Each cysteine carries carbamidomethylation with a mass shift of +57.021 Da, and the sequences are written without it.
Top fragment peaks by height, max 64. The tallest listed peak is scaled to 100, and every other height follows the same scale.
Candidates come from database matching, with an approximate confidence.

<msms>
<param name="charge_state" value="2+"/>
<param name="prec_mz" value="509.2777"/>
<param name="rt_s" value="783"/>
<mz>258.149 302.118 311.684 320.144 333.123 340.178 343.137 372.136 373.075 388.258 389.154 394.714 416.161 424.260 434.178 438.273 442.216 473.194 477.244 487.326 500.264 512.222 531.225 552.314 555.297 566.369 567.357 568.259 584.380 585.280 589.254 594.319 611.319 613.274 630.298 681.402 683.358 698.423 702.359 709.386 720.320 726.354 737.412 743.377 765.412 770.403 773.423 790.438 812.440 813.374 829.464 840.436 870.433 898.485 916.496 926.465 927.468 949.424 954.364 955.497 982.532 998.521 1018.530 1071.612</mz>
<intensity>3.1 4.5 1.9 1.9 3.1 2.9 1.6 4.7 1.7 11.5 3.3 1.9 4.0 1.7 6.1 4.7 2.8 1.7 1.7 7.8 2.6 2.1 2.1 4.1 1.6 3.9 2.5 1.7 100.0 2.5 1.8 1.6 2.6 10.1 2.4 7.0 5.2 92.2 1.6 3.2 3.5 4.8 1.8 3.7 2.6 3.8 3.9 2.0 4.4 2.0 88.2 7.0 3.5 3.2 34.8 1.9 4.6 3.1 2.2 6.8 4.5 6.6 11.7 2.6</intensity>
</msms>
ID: TSMNPVLQK
Chance of being right: 99%
Formula: C43H76N12O14S
Calculated mass: 1016.5325 Da
Share of listed intensity explained: 74%
Bond coverage: 7 of 8
From protein: H(+)-transporting two-sector ATPase (AM587_10013361, W2I7V0)
Species: Phytophthora nicotianae
Neutral mass: 1016.541 Da
Order taken from the database: Q8-K9
Peak assignments: 258.149 = y2-NH3; 302.118 = b3-H2O; 333.123 = SMN internal; 388.258 = y3; 416.161 = b4-H2O; 424.260 = NPVL internal; 438.273 = PVLQ internal; 442.216 = MNPV internal; 487.326 = y4; 531.225 = b5; 567.357 = y5-NH3; 584.380 = y5; 613.274 = b6-NH3; 630.298 = b6; 681.402 = y6-NH3; 698.423 = y6; 726.354 = b7-NH3; 743.377 = b7; 812.440 = y7-NH3; 829.464 = y7; 898.485 = y8-H2O; 916.496 = y8

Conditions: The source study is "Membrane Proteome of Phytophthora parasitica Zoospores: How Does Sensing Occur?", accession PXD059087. The analysed material came from Phytophthora nicotianae. Sample details: material: zoospore flagella membrane fraction; time: zoospore stage; medium: V8 liquid medium, then 2% water agar for 7 days, zoospores released in water; extract: membrane-enriched (Mem-PER), SDS-PAGE gel band in-gel tryptic digest. Protein digestion was performed with trypsin. Tandem mass spectra were obtained on timsTOF Pro.